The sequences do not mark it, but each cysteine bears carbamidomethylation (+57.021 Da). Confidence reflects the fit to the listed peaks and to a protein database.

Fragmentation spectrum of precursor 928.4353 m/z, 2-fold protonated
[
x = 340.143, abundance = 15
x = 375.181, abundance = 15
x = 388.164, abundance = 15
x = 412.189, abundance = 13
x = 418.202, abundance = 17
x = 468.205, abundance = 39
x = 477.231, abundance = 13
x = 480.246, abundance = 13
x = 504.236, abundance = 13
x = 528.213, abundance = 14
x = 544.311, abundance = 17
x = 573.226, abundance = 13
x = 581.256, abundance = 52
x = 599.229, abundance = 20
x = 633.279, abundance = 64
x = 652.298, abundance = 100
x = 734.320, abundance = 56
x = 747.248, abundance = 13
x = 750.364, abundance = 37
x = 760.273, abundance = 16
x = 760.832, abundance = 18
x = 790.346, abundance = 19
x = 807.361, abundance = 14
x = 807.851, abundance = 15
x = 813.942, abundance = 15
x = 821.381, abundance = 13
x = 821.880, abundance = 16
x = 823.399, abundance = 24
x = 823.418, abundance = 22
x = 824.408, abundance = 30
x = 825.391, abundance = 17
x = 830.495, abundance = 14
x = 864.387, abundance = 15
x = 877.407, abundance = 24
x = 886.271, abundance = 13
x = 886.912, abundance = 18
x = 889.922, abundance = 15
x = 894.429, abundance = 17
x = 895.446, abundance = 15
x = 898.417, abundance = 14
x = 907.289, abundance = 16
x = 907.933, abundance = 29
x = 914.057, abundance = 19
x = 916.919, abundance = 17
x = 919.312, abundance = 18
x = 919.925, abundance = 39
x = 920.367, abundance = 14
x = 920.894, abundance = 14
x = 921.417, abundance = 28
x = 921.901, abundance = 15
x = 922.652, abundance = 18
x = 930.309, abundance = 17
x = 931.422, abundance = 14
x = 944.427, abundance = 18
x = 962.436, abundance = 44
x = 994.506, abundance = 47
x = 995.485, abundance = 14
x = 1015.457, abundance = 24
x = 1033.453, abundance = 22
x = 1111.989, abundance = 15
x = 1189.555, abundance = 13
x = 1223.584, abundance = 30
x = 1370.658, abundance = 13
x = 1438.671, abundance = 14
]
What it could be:
1. EVEQFTEVAK(+43.01)AYQDR	40%
Peak assignments:
b3-H2O 340.143
y3 418.202
b4-H2O 468.205
int FTEV 477.231
int VEQF 504.236
y4 581.256
b5 633.279
y5 652.298
b6 734.320
y6 823.399
y7-NH3 877.407
y7 894.429
precursor-NH3^2+ 919.925
b8-H2O 944.427
b8 962.436
b9-H2O 1015.457
y10 1223.584
y11 1370.658
b12 1438.671

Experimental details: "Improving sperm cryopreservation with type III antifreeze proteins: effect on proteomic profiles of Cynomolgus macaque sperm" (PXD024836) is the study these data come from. Sample details: organism: Macaca fascicularis; material: sperm. Protein digestion was performed with trypsin. Acquisition instrument: timsTOF Pro.